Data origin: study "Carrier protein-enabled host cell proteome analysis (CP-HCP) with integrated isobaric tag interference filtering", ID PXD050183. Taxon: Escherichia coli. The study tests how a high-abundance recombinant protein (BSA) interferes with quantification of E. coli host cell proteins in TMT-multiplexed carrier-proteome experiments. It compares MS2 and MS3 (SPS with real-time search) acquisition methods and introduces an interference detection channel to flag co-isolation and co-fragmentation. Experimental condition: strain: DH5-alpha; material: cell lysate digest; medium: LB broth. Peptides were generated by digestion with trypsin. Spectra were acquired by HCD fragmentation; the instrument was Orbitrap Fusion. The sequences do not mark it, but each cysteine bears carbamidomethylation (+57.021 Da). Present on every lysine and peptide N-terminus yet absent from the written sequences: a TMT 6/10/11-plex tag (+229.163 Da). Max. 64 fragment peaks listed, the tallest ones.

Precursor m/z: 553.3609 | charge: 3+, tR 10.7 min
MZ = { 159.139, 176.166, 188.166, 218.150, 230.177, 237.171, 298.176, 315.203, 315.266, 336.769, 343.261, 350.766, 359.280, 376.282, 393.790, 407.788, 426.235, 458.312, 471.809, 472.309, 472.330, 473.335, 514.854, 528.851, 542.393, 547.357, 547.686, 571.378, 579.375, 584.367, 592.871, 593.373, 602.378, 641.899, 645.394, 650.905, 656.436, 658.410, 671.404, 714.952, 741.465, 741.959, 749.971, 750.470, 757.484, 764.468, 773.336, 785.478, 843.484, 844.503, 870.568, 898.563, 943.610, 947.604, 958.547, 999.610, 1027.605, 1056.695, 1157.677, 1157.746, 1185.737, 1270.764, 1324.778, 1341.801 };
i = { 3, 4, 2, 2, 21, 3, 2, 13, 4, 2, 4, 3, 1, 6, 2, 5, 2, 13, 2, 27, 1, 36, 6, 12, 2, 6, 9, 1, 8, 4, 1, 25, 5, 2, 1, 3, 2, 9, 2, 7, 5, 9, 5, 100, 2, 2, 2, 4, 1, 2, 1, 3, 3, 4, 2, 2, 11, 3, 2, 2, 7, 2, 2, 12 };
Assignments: 376.282 (y1 +K) | 473.335 (y2 +P) | 237.171 (y2(2+)) | 602.378 (y3 +E) | 844.503 (y5 +EL) | 958.547 (y6 +N) | 658.410 (y7(2+) +K) | 343.261 (b1 +I) | 350.766 (b2(2+) +K) | 407.788 (b3(2+) +N) | 943.610 (b4 +E) | 472.309 (b4(2+)) | 1056.695 (b5 +L) | 528.851 (b5(2+)) | 1185.737 (b6 +E) | 593.373 (b6(2+)) | 641.899 (b7(2+) +P) | 584.367 (y3-H2O) | 315.266 (a1) | 1157.746 (a6) | 547.357 (precursor-H2O(3+)) | 547.686 (precursor-NH3(3+))
Top hit: IKNELEPK (firm, 99%)
PTMs: only the fixed ones
Theoretical neutral mass: 1657.0383 Da
Precursor error: +13.6 ppm
Bond coverage: 7 of 7
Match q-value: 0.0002